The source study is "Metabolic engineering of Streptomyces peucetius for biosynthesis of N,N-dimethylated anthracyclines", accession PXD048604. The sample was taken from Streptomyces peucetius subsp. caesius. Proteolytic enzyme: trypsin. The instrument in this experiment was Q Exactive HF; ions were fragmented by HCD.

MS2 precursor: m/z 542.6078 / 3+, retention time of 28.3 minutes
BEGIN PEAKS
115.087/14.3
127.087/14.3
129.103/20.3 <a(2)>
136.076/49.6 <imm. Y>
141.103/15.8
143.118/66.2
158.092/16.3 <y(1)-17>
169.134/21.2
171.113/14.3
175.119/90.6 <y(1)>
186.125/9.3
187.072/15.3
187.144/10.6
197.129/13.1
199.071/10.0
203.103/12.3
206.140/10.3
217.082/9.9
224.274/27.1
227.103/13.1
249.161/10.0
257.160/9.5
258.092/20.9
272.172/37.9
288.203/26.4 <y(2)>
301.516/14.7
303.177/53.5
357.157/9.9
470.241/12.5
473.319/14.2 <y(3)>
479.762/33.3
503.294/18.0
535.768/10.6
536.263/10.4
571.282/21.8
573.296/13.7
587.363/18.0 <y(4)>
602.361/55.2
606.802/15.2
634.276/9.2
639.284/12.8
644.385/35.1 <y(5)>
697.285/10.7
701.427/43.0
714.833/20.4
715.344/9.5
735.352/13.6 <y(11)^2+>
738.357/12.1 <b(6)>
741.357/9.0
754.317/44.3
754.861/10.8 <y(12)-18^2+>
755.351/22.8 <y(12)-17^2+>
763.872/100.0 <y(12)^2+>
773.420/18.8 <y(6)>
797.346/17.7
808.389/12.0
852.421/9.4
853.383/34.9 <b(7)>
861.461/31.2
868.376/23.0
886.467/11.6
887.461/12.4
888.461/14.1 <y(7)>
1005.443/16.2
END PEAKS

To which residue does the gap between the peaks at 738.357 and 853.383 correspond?
They sit 115.026 apart, and that matches aspartate (D) (residue mass 115.027).

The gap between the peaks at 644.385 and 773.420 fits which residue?
Difference 129.035, in line with glutamate (E) (residue mass 129.043).

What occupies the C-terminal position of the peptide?
Residue: arginine (R).

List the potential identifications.
VGYRFDDEGNK[+57.0215]IR, 0.90

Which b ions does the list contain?
b6 and b7.

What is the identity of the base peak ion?
mz=763.872; ion=y(12)^2+; description=the last 12 residues (GYRFDDEGNKIR), charge 2+

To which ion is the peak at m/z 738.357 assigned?
m/z: 738.357 | Ion: b(6) | Description: the first 6 residues (VGYRFD), charge 1+

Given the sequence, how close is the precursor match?
That is an error of +3.6 ppm, since the calculated m/z is 542.6059.